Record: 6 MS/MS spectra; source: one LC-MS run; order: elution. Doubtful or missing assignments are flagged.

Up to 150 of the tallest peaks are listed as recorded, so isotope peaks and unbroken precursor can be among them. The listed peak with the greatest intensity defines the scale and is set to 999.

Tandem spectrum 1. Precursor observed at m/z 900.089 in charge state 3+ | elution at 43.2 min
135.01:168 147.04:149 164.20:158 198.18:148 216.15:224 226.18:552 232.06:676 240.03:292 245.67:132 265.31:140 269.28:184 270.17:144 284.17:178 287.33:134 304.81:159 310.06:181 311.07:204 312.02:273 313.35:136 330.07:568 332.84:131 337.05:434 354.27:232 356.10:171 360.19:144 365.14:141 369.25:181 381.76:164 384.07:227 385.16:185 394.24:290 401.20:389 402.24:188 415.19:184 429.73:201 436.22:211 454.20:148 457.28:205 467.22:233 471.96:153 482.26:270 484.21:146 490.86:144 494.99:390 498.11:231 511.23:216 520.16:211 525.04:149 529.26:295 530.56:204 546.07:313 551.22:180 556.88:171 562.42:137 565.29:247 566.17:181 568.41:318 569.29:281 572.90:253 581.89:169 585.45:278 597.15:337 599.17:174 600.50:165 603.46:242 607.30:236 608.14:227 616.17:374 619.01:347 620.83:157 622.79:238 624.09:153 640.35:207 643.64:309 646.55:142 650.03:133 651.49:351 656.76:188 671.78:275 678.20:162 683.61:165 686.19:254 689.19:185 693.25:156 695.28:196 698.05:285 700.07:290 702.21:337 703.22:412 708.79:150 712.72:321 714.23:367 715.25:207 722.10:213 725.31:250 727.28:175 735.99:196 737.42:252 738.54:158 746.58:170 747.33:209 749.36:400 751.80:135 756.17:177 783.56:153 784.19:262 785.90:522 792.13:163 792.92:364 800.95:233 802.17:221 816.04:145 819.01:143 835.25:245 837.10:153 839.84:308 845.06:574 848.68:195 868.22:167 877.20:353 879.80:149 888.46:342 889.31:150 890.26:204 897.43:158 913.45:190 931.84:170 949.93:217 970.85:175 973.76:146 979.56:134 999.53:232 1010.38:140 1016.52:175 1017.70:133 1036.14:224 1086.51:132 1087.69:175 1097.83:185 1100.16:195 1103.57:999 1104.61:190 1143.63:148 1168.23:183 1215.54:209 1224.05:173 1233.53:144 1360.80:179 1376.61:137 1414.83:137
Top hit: TNNAAGANSGQQPQQQSQGQSQQQGR - 0.99
Formula: C103H168N42O44
Theoretical neutral mass: 2697.2200 Da
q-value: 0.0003
Protein: SAGA complex/transcription factor TFIID complex subunit TAF5 (TAF5, P38129)
Position in protein: 25-50
Fragment matches:
216.15 b_2
232.06 y_2
312.02 b_3-H2O
330.07 b_3
360.19 y_3
401.20 b_4
529.26 b_6
597.15 b_13-H2O^2
616.17 y_5
703.22 y_6
714.23 b_8
715.25 b_8 iso1
792.92 y_14^2
888.46 y_8
889.31 y_8 iso1
1016.52 y_9
1017.70 y_9 iso1
1103.57 y_10
1104.61 y_10 iso1

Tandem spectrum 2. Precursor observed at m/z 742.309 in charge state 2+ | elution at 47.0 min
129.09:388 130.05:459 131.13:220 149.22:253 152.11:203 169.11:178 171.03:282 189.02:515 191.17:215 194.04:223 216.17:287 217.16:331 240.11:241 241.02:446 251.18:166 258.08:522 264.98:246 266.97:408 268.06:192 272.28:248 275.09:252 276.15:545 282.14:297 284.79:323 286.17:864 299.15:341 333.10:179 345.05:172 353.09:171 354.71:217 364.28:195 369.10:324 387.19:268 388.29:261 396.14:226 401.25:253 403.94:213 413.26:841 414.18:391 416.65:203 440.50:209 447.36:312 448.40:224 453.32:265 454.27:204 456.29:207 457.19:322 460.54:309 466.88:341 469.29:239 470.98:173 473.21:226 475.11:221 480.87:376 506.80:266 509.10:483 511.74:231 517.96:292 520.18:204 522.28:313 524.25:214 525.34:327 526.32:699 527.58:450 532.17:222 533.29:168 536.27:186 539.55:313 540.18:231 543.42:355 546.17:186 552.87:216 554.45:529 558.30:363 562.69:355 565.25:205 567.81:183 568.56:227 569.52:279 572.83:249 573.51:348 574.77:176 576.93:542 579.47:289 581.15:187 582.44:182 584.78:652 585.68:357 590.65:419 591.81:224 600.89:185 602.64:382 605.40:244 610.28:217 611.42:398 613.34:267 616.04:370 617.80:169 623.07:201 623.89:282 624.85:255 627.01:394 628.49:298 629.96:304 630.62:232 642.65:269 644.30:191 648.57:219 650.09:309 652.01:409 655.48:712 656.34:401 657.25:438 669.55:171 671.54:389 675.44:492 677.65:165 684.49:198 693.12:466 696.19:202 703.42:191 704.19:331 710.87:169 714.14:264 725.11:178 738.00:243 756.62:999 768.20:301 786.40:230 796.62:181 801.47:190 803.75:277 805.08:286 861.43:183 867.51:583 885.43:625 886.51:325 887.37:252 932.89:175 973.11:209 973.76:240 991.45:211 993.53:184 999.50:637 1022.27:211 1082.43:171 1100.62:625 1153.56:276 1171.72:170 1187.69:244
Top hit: SES(ph)TNETEIHEK - 0.70; else S(ph)ESTNETEIHEK - 0.20; else SEST(ph)NETEIHEK - 0.10
Protein: Magnesium transporter ALR1 (ALR1, Q08269)
Position in protein: 355-366
Fragment matches (top candidate):
129.09 y_1-H2O
217.16 b_2
276.15 y_2
286.17 b_3-H3PO4
387.19 b_4-H3PO4
413.26 y_3
526.32 y_4
581.15 b_5-H2O
655.48 y_5
656.34 y_5 iso1
693.12 precursor-H3PO4^2
885.43 y_7
886.51 y_7 iso1
999.50 y_8
1100.62 y_9

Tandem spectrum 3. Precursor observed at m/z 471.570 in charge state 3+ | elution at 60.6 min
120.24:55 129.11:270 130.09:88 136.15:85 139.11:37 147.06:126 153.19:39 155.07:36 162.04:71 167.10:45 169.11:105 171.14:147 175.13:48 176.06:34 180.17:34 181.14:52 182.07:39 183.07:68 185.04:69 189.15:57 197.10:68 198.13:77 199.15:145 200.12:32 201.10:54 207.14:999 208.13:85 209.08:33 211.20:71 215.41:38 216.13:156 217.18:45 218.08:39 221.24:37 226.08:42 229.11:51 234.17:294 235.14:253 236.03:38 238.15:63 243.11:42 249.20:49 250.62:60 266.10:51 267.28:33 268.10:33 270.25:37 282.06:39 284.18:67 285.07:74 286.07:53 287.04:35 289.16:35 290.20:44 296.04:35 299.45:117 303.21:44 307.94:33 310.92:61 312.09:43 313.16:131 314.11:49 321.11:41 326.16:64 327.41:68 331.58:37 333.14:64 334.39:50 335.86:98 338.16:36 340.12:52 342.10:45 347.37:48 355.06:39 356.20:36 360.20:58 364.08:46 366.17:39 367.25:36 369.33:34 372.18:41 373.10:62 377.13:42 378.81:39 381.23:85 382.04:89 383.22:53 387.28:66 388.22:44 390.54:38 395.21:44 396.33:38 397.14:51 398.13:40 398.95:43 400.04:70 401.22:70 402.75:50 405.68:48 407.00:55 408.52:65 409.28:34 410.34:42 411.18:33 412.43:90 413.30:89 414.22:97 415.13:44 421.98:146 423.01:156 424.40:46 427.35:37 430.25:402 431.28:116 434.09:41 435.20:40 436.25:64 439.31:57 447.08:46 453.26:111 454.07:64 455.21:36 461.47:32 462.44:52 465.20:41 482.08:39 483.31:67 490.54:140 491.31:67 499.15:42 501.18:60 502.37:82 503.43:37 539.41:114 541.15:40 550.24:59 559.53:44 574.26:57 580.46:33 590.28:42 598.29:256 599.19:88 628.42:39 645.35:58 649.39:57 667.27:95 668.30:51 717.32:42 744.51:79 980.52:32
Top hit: SFTPSKS(ph)PAPVSK - 0.85; else SFT(ph)PSKSPAPVSK - 0.10; else SFTPS(ph)KSPAPVSK - 0.05
Formula: C60H98N15O22P
Theoretical neutral mass: 1411.6748 Da
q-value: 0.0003
Protein: Actin-binding protein (ABP1, P15891)
Position in protein: 163-175
Fragment matches (top candidate):
129.11 y_1-H2O
147.06 y_1
207.14 a_2
216.13 y_2-H2O or y_4^2
234.17 y_2
333.14 y_3
430.25 y_4
431.28 y_4 iso1
490.54 y_10-H3PO4^2 or y_9^2
539.41 y_10^2
598.29 y_6
599.19 y_6 iso1
667.27 y_7-H3PO4
668.30 y_7-H3PO4 iso1
717.32 b_7-H3PO4
980.52 y_9

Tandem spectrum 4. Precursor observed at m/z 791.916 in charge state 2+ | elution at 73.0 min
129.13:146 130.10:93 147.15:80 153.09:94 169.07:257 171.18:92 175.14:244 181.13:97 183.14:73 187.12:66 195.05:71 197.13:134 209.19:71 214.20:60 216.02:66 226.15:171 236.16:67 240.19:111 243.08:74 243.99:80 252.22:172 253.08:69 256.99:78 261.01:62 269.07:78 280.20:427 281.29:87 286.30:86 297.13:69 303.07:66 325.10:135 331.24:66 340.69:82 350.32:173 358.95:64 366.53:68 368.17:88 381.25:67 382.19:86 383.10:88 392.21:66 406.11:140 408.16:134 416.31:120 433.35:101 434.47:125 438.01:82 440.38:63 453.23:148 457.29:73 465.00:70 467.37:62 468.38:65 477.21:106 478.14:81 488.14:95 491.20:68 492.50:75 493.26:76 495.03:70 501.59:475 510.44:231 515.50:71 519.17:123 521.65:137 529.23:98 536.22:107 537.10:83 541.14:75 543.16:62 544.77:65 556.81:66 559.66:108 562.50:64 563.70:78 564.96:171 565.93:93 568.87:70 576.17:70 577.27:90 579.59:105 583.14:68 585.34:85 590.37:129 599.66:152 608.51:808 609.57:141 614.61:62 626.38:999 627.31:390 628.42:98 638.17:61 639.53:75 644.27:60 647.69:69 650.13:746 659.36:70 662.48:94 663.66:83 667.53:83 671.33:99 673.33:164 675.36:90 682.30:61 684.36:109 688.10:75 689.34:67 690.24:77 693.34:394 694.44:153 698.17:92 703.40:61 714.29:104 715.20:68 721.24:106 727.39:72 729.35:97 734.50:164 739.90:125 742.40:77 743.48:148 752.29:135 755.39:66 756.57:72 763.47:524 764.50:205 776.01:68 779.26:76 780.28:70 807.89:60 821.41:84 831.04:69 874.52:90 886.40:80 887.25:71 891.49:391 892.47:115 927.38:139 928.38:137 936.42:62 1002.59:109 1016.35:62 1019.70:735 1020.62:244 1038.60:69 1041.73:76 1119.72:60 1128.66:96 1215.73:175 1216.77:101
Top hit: VST(ph)PVQQHPLLQR - 0.80; else VS(ph)TPVQQHPLLQR - 0.20
Protein: Protein SMY2 (SMY2, P32909)
Position in protein: 127-139
Fragment matches (top candidate):
169.07 b_2-H2O
175.14 y_1
187.12 b_2
368.17 b_3
416.31 y_3
510.44 y_8^2
529.23 y_4
536.22 a_5
608.51 y_10^2
626.38 y_5
627.31 y_5 iso1
650.13 y_11-H3PO4^2
693.34 y_12-H3PO4^2
742.40 y_12^2
763.47 y_6
764.50 y_6 iso1
874.52 y_7-NH3
891.49 y_7
892.47 y_7 iso1
1002.59 y_8-NH3
1019.70 y_8
1020.62 y_8 iso1
1215.73 y_10
1216.77 y_10 iso1

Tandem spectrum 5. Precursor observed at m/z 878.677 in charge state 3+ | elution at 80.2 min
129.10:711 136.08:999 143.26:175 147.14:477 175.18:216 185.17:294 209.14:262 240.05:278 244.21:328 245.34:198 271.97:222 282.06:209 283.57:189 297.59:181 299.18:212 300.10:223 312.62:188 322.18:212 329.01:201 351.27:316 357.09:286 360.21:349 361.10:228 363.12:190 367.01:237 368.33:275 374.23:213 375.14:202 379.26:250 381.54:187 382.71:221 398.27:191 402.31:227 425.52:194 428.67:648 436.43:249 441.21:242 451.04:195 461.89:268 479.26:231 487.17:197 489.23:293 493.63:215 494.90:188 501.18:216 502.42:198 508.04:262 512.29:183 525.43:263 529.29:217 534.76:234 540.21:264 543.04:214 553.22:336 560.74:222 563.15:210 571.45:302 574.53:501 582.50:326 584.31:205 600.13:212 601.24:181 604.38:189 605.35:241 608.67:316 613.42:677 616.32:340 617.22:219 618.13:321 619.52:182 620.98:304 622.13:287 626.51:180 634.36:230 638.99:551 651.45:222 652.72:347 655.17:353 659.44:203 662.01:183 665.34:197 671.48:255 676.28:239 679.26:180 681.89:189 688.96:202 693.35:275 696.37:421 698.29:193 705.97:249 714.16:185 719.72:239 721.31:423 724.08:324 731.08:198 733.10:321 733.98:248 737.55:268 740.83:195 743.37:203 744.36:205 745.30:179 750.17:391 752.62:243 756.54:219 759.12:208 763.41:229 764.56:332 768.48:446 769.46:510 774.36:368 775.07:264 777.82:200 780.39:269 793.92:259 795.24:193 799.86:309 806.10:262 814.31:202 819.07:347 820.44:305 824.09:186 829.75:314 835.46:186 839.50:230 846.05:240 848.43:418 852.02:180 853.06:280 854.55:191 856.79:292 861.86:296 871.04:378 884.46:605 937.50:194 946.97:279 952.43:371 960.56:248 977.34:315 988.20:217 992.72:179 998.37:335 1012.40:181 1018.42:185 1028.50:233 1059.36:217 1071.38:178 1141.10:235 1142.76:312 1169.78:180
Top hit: AAAHQQNYFNDS(ph)DDEDDEDNIK - 0.90; else AAAHQQNY(ph)FNDSDDEDDEDNIK - 0.05
Formula: C104H149N30O49P
Theoretical neutral mass: 2632.9827 Da
Protein: Chromo domain-containing protein 1 (CHD1, P32657)
Position in protein: 25-46
Fragment matches (top candidate):
129.10 y_1-H2O
136.08 Imm-Y
143.26 b_2
147.14 y_1
351.27 b_4
374.23 y_3
479.26 b_5
489.23 y_4
618.13 y_5
721.31 b_7
829.75 b_14^2
848.43 y_7
884.46 b_8
977.34 y_8
1142.76 y_18^2

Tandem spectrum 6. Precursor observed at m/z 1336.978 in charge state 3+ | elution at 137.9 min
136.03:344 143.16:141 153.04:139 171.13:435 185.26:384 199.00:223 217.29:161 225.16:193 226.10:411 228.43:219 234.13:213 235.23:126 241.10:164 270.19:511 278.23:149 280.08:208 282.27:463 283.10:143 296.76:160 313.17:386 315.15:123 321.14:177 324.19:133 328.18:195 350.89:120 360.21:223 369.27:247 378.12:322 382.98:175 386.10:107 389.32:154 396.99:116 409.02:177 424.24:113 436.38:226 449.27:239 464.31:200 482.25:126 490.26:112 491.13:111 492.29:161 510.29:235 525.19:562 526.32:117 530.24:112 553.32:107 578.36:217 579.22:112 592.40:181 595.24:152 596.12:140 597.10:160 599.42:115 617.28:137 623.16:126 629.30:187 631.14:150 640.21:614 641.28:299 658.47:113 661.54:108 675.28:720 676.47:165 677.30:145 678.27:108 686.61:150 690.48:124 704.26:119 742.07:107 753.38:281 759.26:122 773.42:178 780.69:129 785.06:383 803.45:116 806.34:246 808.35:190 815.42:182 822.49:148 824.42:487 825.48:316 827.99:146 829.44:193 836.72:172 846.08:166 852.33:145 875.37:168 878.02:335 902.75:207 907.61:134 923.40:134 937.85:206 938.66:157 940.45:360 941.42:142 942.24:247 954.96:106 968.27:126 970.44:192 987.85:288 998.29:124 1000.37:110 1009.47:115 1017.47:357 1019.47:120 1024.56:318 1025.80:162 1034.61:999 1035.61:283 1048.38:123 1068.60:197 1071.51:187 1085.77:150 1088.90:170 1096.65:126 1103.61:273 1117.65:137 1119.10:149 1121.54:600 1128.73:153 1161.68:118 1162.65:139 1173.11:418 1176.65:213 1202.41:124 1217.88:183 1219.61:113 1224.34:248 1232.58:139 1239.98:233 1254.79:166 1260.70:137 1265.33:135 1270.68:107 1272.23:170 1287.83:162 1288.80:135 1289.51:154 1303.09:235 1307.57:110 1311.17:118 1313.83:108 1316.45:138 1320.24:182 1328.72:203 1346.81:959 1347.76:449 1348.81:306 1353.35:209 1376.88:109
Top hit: AVVIDDPPLRQT(ph)PEPFDEQSAYNPQSPIAIDFGSSK - 0.55; else AVVIDDPPLRQTPEPFDEQS(ph)AYNPQSPIAIDFGSSK - 0.20; else AVVIDDPPLRQTPEPFDEQSAYNPQS(ph)PIAIDFGSSK - 0.05; else other - 0.20
Protein: Actin-related protein 5 (ARP5, P53946)
Position in protein: 13-48
Fragment matches (top candidate):
136.03 Imm-Y
143.16 a_2
171.13 b_2
234.13 y_2
270.19 b_3
321.14 y_3
378.12 y_4
525.19 y_5
526.32 y_5 iso1
640.21 y_6
641.28 y_6 iso1
742.07 b_13^2
753.38 y_7
824.42 y_8
825.48 y_8 iso1
1034.61 y_10
1035.61 y_10 iso1
1121.54 y_11
1346.81 y_13
1347.76 y_13 iso1

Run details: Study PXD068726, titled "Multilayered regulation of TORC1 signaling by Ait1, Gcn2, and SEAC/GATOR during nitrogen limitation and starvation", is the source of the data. Organism of origin: Saccharomyces cerevisiae. The sample was digested using trypsin. Mass spectrometer used: Orbitrap Fusion Lumos. MS2 resolution: low (0.5 m/z tolerance).